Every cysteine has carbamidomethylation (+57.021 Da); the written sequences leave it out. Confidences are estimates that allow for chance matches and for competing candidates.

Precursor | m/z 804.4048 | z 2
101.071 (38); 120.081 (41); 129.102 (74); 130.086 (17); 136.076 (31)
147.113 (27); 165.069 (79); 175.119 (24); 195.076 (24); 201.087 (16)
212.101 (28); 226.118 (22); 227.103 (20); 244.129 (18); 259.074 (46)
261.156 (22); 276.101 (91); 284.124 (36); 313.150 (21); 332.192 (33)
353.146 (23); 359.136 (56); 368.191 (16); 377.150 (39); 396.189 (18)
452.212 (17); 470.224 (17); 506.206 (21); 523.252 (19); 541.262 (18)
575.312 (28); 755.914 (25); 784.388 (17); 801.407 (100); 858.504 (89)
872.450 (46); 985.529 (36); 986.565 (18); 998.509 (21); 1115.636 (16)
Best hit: M[Oxidation]QTFVLAPEGSVANK
Assignment confidence: 0.99
Chemical formula: C70H114N18O23S
Precursor mass error: -4.6 ppm
Intensity explained: 66%
Bond coverage: 9 of 14
Source protein: Ras GTPase-activating protein-binding protein 1 (G3BP1, Q13283)
Location: 109-123
Taxon: Homo sapiens
Measured neutral mass: 1606.795 Da
Order taken from the database: M1-Q2, F4-V5, P8-E9, G10-V12
Ions assigned: 147.113 is y1; 261.156 is y2; 332.192 is y3; 575.312 is y6; 801.407 is y8; 872.450 is y9; 985.529 is y10; 276.101 is b2; 377.150 is b3; 129.102 is y1-H2O; 130.086 is y1-NH3; 244.129 is y2-NH3; 784.388 is y8-NH3; 212.101 is b2-CH4SO; 259.074 is b2-NH3; 313.150 is b3-CH4SO; 359.136 is b3-H2O; 506.206 is b4-H2O; 227.103 is internal-PE; 284.124 is internal-PEG; 470.224 is internal-PEGSV; 541.262 is internal-PEGSVA; 101.071 is imm. Q; 120.081 is imm. F

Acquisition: The sample was taken from Homo sapiens. The study characterises protein phosphorylation changes in human primary macrophages infected with influenza A virus (H3N2 Udorn) for 6 hours, compared with uninfected cells. Digested lysates were fractionated by strong cation exchange, and the fractions were phosphopeptide-enriched and analysed by LC-MS/MS. Sample conditions: material: primary macrophages; treatment: influenza A virus infection (H3N2 Udorn); time: 6 h; extract: phosphopeptide enrichment (iron affinity); method: Q Exactive positive DDA top10 HCD, 110 min gradient. Fragmented using HCD.